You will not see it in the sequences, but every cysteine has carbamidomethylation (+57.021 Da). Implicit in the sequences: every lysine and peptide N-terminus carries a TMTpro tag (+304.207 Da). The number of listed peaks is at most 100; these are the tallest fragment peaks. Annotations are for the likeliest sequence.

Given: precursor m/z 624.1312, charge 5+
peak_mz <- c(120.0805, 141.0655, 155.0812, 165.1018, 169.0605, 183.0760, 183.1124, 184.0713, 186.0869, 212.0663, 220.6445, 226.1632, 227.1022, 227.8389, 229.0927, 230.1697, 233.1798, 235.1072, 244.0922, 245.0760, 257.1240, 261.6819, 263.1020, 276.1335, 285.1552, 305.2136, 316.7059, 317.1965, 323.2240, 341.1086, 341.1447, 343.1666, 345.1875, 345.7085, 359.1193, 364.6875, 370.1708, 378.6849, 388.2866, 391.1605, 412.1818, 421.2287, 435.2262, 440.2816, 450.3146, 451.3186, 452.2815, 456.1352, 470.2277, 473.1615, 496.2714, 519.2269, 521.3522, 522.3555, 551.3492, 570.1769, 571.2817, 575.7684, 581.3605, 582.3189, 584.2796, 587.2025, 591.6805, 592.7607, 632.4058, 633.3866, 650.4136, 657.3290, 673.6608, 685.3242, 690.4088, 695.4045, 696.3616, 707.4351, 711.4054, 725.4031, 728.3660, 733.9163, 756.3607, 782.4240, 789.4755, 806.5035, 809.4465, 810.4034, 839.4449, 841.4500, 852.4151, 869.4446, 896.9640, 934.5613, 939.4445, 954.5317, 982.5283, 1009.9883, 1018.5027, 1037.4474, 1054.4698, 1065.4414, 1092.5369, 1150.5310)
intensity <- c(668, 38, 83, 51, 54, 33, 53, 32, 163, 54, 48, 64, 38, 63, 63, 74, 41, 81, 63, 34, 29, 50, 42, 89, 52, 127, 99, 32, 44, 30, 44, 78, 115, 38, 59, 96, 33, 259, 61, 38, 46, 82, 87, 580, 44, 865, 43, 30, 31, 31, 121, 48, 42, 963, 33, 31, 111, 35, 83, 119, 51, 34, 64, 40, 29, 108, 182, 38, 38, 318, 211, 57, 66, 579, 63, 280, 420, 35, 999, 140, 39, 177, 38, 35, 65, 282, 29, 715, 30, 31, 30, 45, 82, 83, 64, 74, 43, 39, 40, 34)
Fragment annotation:
| m/z | ion |
|---|---|
| 522.3555 | y2 |
| 451.3186 | y1 |
| 120.0805 | imm. F |
| 707.4351 | y4 |
| 725.4031 | b10^2+ |
| 690.4088 | y4-NH3 |
| 650.4136 | y3 |
| 806.5035 | y5 |
| 782.4240 | b11^2+ |
| 305.2136 | tag ion |
| 633.3866 | y3-NH3 |
| 1009.9883 | b15-NH3^2+ |
| 839.4449 | b12^2+ |
| 1018.5027 | b15^2+ |
| 226.1632 | y1^2+ |
| 359.1193 | internal-NED |
| 285.1552 | internal-QVG |
| 261.6819 | y2^2+ |
| 412.1818 | internal-PENA |
| 341.1447 | internal-PEN |
| 789.4755 | y5-NH3 |
| 391.1605 | internal-DFQ |
| 345.7085 | y4-NH3^2+ |
| 317.1965 | y3-NH3^2+ |
| 473.1615 | internal-NNED |
| 934.5613 | y6 |
| 341.1086 | internal-NED-H2O |
| 257.1240 | internal-GQA |
| 632.4058 | y3-H2O |
Suggested sequence: TSRPENAIIYNNNEDFQVGQAK
Reliability: 0.90
Elemental formula: C123[13C]14H216N34[15N]4O44; Theoretical neutral mass: 3115.6184 Da; Precursor mass error: +0.4 ppm; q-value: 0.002

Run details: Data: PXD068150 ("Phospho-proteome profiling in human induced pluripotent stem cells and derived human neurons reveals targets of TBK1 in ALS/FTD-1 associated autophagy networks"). Origin (species): Homo sapiens. Proteolysis was carried out with trypsin. MS/MS fragmentation: HCD.